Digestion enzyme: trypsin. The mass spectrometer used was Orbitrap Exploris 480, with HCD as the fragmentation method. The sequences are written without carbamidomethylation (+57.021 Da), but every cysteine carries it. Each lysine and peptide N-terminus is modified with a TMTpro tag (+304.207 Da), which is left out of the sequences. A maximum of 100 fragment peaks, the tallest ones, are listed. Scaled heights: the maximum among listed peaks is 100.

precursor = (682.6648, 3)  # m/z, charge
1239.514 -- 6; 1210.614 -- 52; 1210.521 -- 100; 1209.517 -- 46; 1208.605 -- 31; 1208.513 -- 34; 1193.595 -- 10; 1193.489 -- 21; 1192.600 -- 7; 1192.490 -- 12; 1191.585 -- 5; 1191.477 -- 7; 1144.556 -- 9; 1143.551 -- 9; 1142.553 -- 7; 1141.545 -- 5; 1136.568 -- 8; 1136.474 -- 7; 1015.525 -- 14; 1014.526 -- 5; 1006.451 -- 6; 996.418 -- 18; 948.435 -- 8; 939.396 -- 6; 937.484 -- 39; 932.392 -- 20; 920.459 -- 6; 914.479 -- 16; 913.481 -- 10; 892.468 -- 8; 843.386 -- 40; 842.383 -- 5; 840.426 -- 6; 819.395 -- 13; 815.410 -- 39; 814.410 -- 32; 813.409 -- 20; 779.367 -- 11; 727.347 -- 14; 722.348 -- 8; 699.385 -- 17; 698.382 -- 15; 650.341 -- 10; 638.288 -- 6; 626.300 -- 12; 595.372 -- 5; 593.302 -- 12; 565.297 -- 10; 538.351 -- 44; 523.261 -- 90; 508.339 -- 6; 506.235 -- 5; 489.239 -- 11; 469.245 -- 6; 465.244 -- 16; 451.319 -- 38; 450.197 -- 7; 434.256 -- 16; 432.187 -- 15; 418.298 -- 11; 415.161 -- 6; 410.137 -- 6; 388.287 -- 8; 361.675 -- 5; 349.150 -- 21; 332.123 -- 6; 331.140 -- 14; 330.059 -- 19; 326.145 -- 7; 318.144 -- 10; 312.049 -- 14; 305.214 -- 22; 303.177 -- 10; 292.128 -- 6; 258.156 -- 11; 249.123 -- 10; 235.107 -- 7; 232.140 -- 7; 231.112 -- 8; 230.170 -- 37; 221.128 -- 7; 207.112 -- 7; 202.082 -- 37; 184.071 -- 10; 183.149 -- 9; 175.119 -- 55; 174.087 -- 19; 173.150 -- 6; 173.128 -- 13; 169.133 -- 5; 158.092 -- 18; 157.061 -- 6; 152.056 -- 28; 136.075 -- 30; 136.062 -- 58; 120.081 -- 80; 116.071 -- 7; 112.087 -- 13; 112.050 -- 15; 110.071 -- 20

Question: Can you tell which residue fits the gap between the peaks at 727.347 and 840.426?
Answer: The observed gap, 113.079, agrees with the residue mass of leucine or isoleucine (L/I), 113.084.

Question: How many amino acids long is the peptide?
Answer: Number of residues: 15.

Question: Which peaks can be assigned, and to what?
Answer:
175.119: y1
303.177: y2
489.239: y4
626.300: y5
727.347: y6
840.426: y7
937.484: y8
469.245: y8²⁺
465.244: b1
593.302: b2
722.348: b3
779.367: b4
939.396: b5
996.418: b6
158.092: y1-NH3
920.459: y8-NH3
110.071: imm(H)
112.087: imm(R-NH3)
305.214: tag ion

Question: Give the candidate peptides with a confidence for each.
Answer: CQEGCGLPLTHGEQR 0.99
Probable second peptide in the scan: EMYDYQGR/2 at m/z 683.32, with y2 232.140, y4 523.261, b2 565.297, y5 638.288, b4 843.386, y7 932.392, b5 1006.451